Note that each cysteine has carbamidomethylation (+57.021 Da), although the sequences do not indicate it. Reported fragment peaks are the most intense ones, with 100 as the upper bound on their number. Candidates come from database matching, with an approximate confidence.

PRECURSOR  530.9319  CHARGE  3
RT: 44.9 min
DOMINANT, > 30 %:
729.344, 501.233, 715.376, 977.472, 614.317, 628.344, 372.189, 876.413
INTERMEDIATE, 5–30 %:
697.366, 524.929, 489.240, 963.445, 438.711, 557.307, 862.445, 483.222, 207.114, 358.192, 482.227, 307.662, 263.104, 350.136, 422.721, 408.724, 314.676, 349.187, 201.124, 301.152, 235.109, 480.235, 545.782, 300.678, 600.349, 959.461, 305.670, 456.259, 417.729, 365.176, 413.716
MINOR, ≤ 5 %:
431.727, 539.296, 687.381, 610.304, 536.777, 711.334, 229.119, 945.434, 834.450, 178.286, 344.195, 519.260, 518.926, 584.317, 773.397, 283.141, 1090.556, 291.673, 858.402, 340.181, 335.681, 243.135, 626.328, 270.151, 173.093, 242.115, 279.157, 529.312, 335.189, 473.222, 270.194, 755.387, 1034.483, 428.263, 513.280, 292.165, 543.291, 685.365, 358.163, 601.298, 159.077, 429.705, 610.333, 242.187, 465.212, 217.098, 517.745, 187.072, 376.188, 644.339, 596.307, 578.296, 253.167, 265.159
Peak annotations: y7 = 729.344; y5 = 501.233; b7 = 715.376; b9 = 977.472; y6 = 614.317; b6 = 628.344; y4 = 372.189; y8 = 876.413; b7-H2O = 697.366; p-H2O^3 = 524.929; b9^2 = 489.240; y9 = 963.445; y8^2 = 438.711; b5 = 557.307; b8 = 862.445; y5-H2O = 483.222; int(SF-CO) = 207.114; b7^2 = 358.192; y9^2 = 482.227; y6^2 = 307.662; int(FD) = 263.104; int(SFD) = 350.136; b8-H2O^2 = 422.721; b6^2 = 314.676; b7-H2O^2 = 349.187; int(DI-CO) = 201.124; y3 = 301.152; int(SF) = 235.109; b9-H2O^2 = 480.235; b10^2 = 545.782; a6 = 600.349; b9-H2O = 959.461; b6-H2O^2 = 305.670; b4 = 456.259; y7^2 = 365.176; b8^2 = 431.727; b5-H2O = 539.296; a7 = 687.381; b11^2 = 610.304; b10-H2O^2 = 536.777; y7-H2O = 711.334; int(DI) = 229.119; y9-H2O = 945.434; a8 = 834.450; y3-H2O = 283.141; b10 = 1090.556; y8-H2O = 858.402; int(IE) = 243.135; b5-H2O^2 = 270.151; int(TA) = 173.093; y5-H2O^2 = 242.115; b5^2 = 279.157; a5 = 529.312; y9-H2O^2 = 473.222; b2 = 270.194; y10 = 1034.483; a4 = 428.263; int(DIE) = 358.163; b11-H2O^2 = 601.298; int(AS) = 159.077; y8-H2O^2 = 429.705; b6-H2O = 610.333; int(SF-H2O) = 217.098; y10^2 = 517.745; int(GE) = 187.072; int(FDI) = 376.188; y6-H2O = 596.307; b2-NH3 = 253.167
Likeliest peptide: LRGETASFDIEAN(-17.03)GK (confidence 0.75)
Measured neutral mass: 1589.774 Da

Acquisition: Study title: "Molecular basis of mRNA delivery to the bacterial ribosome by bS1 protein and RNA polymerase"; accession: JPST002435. The sample originates from Escherichia coli. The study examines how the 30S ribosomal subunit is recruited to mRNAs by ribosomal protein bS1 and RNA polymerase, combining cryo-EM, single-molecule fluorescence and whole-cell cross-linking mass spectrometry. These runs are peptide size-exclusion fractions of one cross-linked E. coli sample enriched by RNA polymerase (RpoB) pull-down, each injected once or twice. Recorded for this sample: fraction: peptide SEC fraction 10. Cleavage enzyme: trypsin. Instrument used: Orbitrap Fusion Lumos. Fragmentation used: HCD.